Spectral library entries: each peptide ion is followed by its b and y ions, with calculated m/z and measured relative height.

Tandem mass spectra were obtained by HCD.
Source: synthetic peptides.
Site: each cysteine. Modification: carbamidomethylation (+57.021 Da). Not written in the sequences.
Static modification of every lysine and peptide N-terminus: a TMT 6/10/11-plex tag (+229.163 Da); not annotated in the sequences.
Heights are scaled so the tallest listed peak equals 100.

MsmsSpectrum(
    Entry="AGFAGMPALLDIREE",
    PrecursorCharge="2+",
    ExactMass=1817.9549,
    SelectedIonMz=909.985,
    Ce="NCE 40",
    peak_list=[
    (277.10,1,"y2"),
    (301.21,13,"b1"),
    (358.23,14,"b2"),
    (433.20,6,"y3"),
    (505.30,18,"b3"),
    (546.29,100,"y4"),
    (576.33,15,"b4"),
    (633.36,37,"b5"),
    (661.32,3,"y5"),
    (764.40,30,"b6"),
    (771.94,1,"b13++"),
    (774.40,1,"y6"),
    (861.45,1,"b7"),
    (887.48,2,"y7"),
    (932.49,11,"b8"),
    (1045.57,5,"b9"),
    (1055.57,8,"y9"),
    (1158.65,1,"b10"),
    (1186.61,1,"y10"),
    (1243.64,3,"y11"),
    (1273.68,4,"b11"),
    (1314.67,2,"y12"),
    (1518.76,2,"y14")
]
)

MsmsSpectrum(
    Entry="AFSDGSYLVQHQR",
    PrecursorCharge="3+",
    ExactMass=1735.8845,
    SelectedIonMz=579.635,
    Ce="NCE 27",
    peak_list=[
    (175.12,17,"y1"),
    (220.62,9,"y3++"),
    (284.65,9,"y4++"),
    (303.18,22,"y2"),
    (334.19,22,"y5++"),
    (390.73,17,"y6++"),
    (440.24,43,"y3"),
    (472.26,17,"y7++"),
    (515.78,9,"y8++"),
    (544.29,30,"y9++"),
    (568.30,83,"y4"),
    (650.33,22,"b4"),
    (667.36,100,"y5"),
    (717.86,9,"b11++"),
    (780.45,30,"y6"),
    (781.89,4,"b12++"),
    (794.39,48,"b6"),
    (943.51,4,"y7"),
    (957.45,48,"b7"),
    (1070.54,17,"b8"),
    (1169.60,4,"b9")
]
)

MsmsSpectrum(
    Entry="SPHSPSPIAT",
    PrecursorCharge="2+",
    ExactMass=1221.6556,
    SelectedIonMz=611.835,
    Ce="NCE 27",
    peak_list=[
    (191.10,2,"y2"),
    (317.20,4,"b1"),
    (368.20,2,"b5++"),
    (401.24,18,"y4"),
    (411.72,29,"b6++"),
    (460.25,7,"b7++"),
    (516.79,88,"b8++"),
    (551.31,16,"b3"),
    (552.31,100,"b9++"),
    (585.32,12,"y6"),
    (638.35,33,"b4"),
    (672.36,6,"y7"),
    (735.40,1,"b5"),
    (822.43,34,"b6"),
    (906.47,2,"y9"),
    (1032.57,3,"b8"),
    (1103.60,1,"b9")
]
)